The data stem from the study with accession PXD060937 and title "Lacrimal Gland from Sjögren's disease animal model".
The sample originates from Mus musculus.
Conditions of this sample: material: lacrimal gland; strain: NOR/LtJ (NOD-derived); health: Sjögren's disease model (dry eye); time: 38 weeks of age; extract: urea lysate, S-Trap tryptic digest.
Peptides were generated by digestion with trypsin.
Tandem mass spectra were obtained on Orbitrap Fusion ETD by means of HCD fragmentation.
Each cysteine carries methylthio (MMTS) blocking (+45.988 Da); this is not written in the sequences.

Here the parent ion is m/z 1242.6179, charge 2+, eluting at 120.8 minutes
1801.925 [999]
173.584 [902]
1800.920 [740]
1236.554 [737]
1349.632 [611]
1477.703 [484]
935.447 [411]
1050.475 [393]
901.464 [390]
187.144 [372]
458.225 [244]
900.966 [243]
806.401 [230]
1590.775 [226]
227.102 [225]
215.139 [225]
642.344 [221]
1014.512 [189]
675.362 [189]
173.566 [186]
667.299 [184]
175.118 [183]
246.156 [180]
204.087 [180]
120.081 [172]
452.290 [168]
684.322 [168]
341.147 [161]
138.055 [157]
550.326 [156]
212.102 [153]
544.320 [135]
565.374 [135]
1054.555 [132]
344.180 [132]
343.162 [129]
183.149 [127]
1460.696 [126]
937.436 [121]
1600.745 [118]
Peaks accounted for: 175.12: y1 | 187.14: a2 | 212.10: internal NP | 215.14: b2 | 227.10: internal PE | 246.16: y2 | 341.15: internal ENP | 344.18: b3 | 452.29: internal PLLQ | 458.23: b4 | 544.32: y5 | 550.33: internal PEPLL | 565.37: internal PLLQL | 667.30: b6-NH3 | 675.36: y6 | 684.32: b6 | 806.40: y7 | 900.97: y15^2 | 901.46: y15^2 M+1 | 935.45: y8 | 1050.48: y9 | 1236.55: y10 | 1349.63: y11 | 1477.70: y12 | 1590.78: y13 | 1800.92: y15 | 1801.93: y15 M+1
Suggested sequence: TLENPEPLLQLWDEMMQAVAR
Chance of being right: 99%
Not ruled out: n/a
Chemical formula: C109H174N28O34S2
Calculated mass: 2483.2189 Da
Error: +1.0 ppm
Intensity explained: 75%
Backbone bonds with an ion: 15 of 20
Species: Mus musculus
Measured neutral mass: 2483.221 Da
Order taken from the database: T1-L2, P5-E6, P7-L8, Q17-V19